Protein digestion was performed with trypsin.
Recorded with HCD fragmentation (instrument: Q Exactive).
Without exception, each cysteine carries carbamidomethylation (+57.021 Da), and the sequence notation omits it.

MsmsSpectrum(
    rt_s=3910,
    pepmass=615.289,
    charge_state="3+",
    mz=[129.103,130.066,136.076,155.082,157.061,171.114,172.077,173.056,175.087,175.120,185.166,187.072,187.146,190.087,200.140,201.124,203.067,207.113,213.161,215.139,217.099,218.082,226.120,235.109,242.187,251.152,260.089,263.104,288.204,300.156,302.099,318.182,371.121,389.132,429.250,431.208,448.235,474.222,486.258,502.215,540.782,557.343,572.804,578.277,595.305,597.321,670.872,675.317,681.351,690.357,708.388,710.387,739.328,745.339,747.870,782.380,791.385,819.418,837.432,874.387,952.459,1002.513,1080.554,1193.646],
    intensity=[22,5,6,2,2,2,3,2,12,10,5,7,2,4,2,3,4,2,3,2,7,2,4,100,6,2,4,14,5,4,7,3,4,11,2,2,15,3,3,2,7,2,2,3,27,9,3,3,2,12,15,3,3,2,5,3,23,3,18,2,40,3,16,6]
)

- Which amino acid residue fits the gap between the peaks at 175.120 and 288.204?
  A gap of 113.084 fits leucine or isoleucine (L/I), residue mass 113.084.

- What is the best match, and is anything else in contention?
  DFSDGELKDELFCIR (confidence 99%)

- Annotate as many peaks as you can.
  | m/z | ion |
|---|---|
| 173.056 | int. DG |
| 175.120 | y1 |
| 187.072 | int. GE |
| 203.067 | int. SD |
| 235.109 | a2 |
| 242.187 | int. LK |
| 260.089 | int. SDG |
| 263.104 | b2 |
| 288.204 | y2 |
| 300.156 | int. GEL |
| 302.099 | int. DGE |
| 389.132 | int. SDGE |
| 431.208 | y3-NH3 |
| 448.235 | y3 |
| 486.258 | int. ELKD |
| 540.782 | y8²⁺ |
| 578.277 | y4-NH3 |
| 595.305 | y4 |
| 597.321 | y9²⁺ |
| 681.351 | y11-H2O²⁺ |
| 690.357 | y11²⁺ |
| 708.388 | y5 |
| 747.870 | y12²⁺ |
| 782.380 | y13-H2O²⁺ |
| 791.385 | y13²⁺ |
| 819.418 | y6-H2O |
| 837.432 | y6 |
| 952.459 | y7 |
| 1080.554 | y8 |
| 1193.646 | y9 |

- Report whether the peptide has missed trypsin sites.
  Missed after K8; count 1.

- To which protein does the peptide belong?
  Ran-binding protein 1 homolog b (RANBP1B, Q8RWG8, Arabidopsis thaliana), residues 127 to 141; number of other genes with the same peptide: 4.

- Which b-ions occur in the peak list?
  b2.

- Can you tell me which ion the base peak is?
  That's a2 at m/z 235.109, in other words the first 2 residues (DF), charge 1+, minus CO.